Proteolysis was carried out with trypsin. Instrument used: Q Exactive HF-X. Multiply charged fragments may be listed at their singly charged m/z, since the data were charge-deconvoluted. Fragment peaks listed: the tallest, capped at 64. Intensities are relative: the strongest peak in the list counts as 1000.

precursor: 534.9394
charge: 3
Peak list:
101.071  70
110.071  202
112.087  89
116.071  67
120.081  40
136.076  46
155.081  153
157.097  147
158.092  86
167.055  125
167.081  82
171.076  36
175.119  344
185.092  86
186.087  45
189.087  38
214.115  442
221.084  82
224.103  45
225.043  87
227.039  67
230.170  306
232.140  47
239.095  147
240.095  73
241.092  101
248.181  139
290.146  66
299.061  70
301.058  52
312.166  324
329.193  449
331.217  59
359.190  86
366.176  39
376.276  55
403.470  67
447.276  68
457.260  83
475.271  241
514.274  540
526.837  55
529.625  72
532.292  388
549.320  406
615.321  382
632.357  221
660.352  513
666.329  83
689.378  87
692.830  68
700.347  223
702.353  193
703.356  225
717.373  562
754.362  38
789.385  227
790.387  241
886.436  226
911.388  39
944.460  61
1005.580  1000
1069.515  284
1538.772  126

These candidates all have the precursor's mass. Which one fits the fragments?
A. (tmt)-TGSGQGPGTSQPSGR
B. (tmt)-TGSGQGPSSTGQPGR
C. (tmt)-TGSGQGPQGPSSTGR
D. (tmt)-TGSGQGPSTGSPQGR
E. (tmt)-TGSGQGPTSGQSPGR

Answer: B ((tmt)-TGSGQGPSSTGQPGR).

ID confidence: 0.99
Annotated peaks:
101.071  imm(Q)
112.087  imm(R-NH3)
155.081  internal-GP
157.097  internal-PS-CO
158.092  y1-NH3
167.081  internal-PS-H2O
171.076  internal-ST-H2O
175.119  y1
185.092  internal-PS
186.087  internal-GQ
189.087  internal-ST
230.170  tag ion
232.140  y2
312.166  y3-NH3
329.193  y3
331.217  b1
447.276  a3
475.271  b3
514.274  y5
532.292  b4
615.321  y6
632.357  a5
660.352  b5
689.378  a6
700.347  b6-NH3
702.353  y7
717.373  b6
789.385  y8
886.436  y9